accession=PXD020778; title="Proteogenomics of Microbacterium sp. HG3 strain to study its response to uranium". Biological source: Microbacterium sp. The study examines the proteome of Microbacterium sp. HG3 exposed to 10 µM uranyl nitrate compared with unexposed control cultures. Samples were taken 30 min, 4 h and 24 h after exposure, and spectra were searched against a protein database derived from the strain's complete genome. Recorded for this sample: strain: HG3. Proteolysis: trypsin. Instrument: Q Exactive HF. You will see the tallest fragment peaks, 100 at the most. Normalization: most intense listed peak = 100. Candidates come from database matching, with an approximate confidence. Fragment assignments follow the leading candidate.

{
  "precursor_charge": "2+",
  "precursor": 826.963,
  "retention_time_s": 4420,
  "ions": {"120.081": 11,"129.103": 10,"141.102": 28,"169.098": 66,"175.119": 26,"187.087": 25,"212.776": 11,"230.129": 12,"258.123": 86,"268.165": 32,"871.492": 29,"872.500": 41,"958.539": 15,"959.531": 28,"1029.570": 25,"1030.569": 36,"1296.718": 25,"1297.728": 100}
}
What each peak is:
y1: 175.119
a2: 230.129
b2: 258.123
internal-VPA: 268.165
y8: 871.492
y9: 958.539
y10: 1029.570
y13: 1296.718
Suggested sequence: AWVPAVASPVSTAQLR 0.90
Modifications: none
Formula: C75H121N21O21
Monoisotopic mass: 1651.9046 Da
Explained intensity: 41%
Bond coverage: 6 of 15
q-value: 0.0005
Neutral mass: 1651.911 Da
Residues the ladder does not order: A1-W2, P4-V6, P9-L15